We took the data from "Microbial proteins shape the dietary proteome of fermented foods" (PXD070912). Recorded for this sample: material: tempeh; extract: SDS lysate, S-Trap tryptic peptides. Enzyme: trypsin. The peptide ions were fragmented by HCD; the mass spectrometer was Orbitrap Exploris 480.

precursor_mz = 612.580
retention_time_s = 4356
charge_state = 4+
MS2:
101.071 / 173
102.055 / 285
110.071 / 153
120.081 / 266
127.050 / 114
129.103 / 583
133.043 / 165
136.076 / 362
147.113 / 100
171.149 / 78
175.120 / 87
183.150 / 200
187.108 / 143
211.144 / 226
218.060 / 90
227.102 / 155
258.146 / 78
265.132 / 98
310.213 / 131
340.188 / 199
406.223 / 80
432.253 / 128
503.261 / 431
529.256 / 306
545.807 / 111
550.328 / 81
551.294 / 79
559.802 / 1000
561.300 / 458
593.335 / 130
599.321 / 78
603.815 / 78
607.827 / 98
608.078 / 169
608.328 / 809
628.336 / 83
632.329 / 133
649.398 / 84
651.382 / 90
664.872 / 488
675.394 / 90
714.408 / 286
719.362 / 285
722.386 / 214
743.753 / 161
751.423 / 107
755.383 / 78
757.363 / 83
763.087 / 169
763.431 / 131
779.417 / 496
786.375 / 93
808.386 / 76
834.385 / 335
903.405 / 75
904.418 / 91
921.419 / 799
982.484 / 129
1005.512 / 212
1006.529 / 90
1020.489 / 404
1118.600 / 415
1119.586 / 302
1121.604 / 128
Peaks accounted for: 147.113 (y1 +K), 632.329 (y6), 719.362 (y7 +S), 834.385 (y8 +D), 921.419 (y9 +S), 1020.489 (y10 +V), 779.417 (b7), 1005.512 (b9 +PE), 503.261 (b9(2+)), 1118.600 (b10 +L), 559.802 (b10(2+)), 608.328 (b11(2+) +P), 664.872 (b12(2+) +L), 714.408 (b13(2+) +V), 129.103 (y1-H2O), 258.146 (y2-H2O), 903.405 (y9-H2O), 551.294 (b10-NH3(2+)), 599.321 (b11-H2O(2+)), 751.423 (a7), 608.078 (precursor-H2O(4+)), 183.150 (int LP-CO), 187.108 (int SV), 211.144 (int LP), 227.102 (int PE), 310.213 (int PLV), 340.188 (int PEL), 550.328 (int PELPL), 649.398 (int PELPLV), 102.055 (E immonium), 110.071 (H immonium)
Call: GHRIESVPELPLVVSDSAEGVEK
P(correct): 99%
PTMs: none; Chemical formula: C106H175N29O37; Calculated monoisotopic mass: 2446.2704 Da; Explained intensity: 65%; Bond coverage: 11 of 22